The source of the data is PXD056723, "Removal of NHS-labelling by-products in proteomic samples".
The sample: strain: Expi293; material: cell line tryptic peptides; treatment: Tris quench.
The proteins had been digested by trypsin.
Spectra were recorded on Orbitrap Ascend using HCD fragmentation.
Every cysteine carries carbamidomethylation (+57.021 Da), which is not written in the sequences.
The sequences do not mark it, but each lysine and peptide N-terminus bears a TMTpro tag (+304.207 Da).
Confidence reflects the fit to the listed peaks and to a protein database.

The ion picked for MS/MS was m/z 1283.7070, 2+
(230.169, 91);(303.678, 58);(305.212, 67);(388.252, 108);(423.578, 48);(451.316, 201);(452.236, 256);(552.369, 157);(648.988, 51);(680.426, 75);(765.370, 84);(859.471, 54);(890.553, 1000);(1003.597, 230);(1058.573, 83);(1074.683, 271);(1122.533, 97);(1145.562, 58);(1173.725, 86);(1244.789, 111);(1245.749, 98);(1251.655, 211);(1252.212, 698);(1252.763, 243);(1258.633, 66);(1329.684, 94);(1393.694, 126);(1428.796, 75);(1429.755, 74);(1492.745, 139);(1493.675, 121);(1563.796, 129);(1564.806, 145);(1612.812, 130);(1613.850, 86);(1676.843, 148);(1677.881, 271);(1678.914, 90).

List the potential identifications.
{"M[Oxidation]PSESAAQSLAVALPLQTK": "99%"}

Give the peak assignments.
305.21 = whole tag, 451.32 = y1, 552.37 = y2, 680.43 = y3, 765.37 = b4, 890.55 = y5, 1074.68 = y7, 1122.53 = b8, 1244.79 = y9, 1393.69 = b11, 1492.75 = b12, 1563.80 = b13, 1564.81 = b13 isotope

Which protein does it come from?
Pleiotropic regulator 1 (PLRG1, O43660, Homo sapiens), residues 117 to 135.

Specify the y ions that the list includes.
y1, y2, y3, y5, y7 and y9.